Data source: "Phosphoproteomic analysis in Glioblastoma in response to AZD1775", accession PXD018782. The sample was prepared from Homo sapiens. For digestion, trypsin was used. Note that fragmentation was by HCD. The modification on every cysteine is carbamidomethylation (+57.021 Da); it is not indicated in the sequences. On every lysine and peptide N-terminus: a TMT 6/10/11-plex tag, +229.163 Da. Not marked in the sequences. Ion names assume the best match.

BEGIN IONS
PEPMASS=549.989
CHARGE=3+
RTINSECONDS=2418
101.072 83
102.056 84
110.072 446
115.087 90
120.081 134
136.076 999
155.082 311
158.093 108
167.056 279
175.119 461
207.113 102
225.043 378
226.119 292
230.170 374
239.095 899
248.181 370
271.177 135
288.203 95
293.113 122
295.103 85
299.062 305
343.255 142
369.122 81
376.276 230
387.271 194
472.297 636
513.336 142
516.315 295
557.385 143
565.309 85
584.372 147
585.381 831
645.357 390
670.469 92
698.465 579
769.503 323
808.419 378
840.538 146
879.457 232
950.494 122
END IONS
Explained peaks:
175.119  y1
288.203  y2
387.271  y3
516.315  y4
645.357  y5
808.419  y6
879.457  y7
950.494  y8
343.255  b1
472.297  b2
585.381  b3
698.465  b4
769.503  b5
840.538  b6
158.093  y1-NH3
271.177  y2-NH3
557.385  a3
670.469  a4
293.113  internal YE
102.056  immonium E
136.076  immonium Y
230.170  tag ion
Top candidate: LELLAAYEEVIR (prob. 99%)
Mods: only the fixed ones
Chemical formula: C73[13C]4H127N16[15N]O22
Theoretical neutral mass: 1646.9446 Da
Explained intensity: 61%
Bonds covered: 11 of 11
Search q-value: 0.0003
Protein: Drebrin (DBN1, Q16643)
Location: 11-22
Observed mass: 1646.945 Da